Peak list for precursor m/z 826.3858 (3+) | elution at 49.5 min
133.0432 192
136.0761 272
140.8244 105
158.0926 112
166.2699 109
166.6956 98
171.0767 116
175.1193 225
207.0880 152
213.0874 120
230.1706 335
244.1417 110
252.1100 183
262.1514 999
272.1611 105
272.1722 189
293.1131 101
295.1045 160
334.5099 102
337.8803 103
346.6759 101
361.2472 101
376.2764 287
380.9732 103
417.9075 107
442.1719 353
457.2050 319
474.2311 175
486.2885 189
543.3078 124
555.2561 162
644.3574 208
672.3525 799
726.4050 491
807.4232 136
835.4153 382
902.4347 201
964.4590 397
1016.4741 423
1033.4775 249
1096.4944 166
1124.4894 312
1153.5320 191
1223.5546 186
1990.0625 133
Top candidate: [TMT6plex]-GQAGEYEC[Carbamidomethyl]VTHNGVNSAPDSR
Confidence in the match: almost certain, 99%
Not ruled out: none
Chemical formula: C98[13C]4H158N31[15N]O38S
Calculated mass: 2476.1240 Da
Precursor mass error: +4.7 ppm
Bonds covered: 13 of 20
Protein match: IgLON family member 5 (Iglon5, Q8HW98)
Taxon: Mus musculus
Neutral mass: 2476.136 Da
Interpreted peaks: 262.1514: y2, 672.3525: b5, 1016.4741: y10, 964.4590: b7, 835.4153: b6, 230.1706: cleaved tag, 457.2050: y4-NH3, 1124.4894: b8, 136.0761: imm. Y, 175.1193: y1, 644.3574: a5, 902.4347: y9, 133.0432: imm. C(cam), 1153.5320: y11, 486.2885: b3, 1223.5546: b9, 252.1100: internal HN, 474.2311: y4, 1096.4944: a8, 807.4232: a6, 543.3078: b4, 213.0874: internal PD, 158.0926: y1-NH3, 244.1417: y2-H2O, 293.1131: internal EY

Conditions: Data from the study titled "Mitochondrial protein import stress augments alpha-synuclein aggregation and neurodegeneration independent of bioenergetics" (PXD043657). This sample is of Mus musculus origin. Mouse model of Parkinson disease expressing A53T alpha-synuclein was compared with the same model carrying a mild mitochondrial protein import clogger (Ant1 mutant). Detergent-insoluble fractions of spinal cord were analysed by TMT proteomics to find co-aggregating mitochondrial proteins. The sample: material: spinal cord, Triton X-100 insoluble fraction; extract: 0.5% Triton X-100 insoluble fraction. enzyme=trypsin. Source instrument: Orbitrap Fusion Lumos.